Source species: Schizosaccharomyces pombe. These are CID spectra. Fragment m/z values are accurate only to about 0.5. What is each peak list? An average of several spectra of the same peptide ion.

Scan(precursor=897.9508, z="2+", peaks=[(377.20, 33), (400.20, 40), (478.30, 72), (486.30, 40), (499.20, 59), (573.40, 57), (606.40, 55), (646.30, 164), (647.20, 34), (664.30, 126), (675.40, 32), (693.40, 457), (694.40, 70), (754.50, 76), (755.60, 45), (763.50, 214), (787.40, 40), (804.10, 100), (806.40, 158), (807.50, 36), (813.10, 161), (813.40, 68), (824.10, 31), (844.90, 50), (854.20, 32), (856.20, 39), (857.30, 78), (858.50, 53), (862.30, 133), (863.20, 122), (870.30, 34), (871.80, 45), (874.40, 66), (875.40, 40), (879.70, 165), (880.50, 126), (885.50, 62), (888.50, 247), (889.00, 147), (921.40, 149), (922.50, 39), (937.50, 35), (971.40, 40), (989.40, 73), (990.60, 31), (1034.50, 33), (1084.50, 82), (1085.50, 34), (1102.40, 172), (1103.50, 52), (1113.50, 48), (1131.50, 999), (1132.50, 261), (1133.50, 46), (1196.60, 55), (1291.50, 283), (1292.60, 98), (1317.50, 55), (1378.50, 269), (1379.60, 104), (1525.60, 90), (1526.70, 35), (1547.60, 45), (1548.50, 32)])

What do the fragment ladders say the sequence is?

From precursor m/z 897.9508 and charge 2+, the neutral mass comes to 1793.887 Da.

y ions: C-terminus first, starting mass water plus a proton (19.018):
y 377.20: +358.18 = a gap, left open
y 478.30: +101.10 = T
y 606.40: +128.10 = K/Q
y 693.40: +87.00 = S
y 806.40: +113.00 = L/I
y 921.40: +115.00 = D
y 1034.50: +113.10 = L/I
y 1131.50: +97.00 = P
y 1291.50: +160.00 = a gap that may be C + G (this step gives no order)
y 1378.50: +87.00 = S
y 1525.60: +147.10 = F
Final y -> MH+: 269.29 = a gap that may be L/I + R (this step gives no order)

Reading from the N-terminal end, the b series starts at a proton (1.007):
b 664.30: +663.29 = a gap, left open
b 874.40: +210.10 = a gap that may be L/I + P (this step gives no order)
b 989.40: +115.00 = D
b 1102.40: +113.00 = L/I
b 1317.50: +215.10 = a gap that may be K/Q + S, or N + T (this step gives no order)
b 1547.60: +230.10 = a gap that may be D + D, or E + T, or M + V (this step gives no order)
Step from the last b ion to MH+ less water: 229.28 = a gap that may be D + N, or K/Q + T (this step gives no order)

Across the two ladders, b 1547.60 to the complement of y 377.20: 128.90 = E

Reading, N- to C-terminus: {269.29}FS{160.00}PLDLS(K/Q)TE{229.28} (unresolved stretches are given as masses). Mass does not tell L from I, so L stands for either.

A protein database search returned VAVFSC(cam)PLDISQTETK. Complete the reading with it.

VAV accounts for the 269.29 gap (calc. 269.174).
C(cam) accounts for the 160.00 gap (calc. 160.031).
TK accounts for the 229.28 gap (calc. 229.143).
The peptide's calculated mass is 1793.887 Da.

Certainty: almost certain
Peak assignments: 1131.50 (y10) | 693.40 (y6) | 1291.50 (y11) | 1378.50 (y12) | 1132.50 (y10 isotope) | 763.50 (y13++) | 1102.40 (b10) | 646.30 (b6-H2O or y11++) | 813.10 (y14++) | 806.40 (y7) | 921.40 (y8) | 889.00 (precursor-H2O++) | 664.30 (b6) | 1379.60 (y12 isotope) | 804.10 (y14-H2O++) | 1292.60 (y11 isotope) | 1525.60 (y13) | 1084.50 (b10-H2O) | 989.40 (b9) | 478.30 (y4) | 694.40 (y6 isotope) | 874.40 (b8) | 606.40 (y5) | 1317.50 (b12) | 1103.50 (b10 isotope) | 1113.50 (y10-H2O) | 1547.60 (b14) | 486.30 (b5-H2O) | 971.40 (b9-H2O) | 875.40 (b8 isotope) | 922.50 (y8 isotope) | 807.50 (y7 isotope) | 1526.70 (y13 isotope) | 1085.50 (b10-H2O isotope) | 1034.50 (y9) | 377.20 (y3) | 1548.50 (b14 isotope) | 675.40 (y6-H2O) | 990.60 (b9 isotope)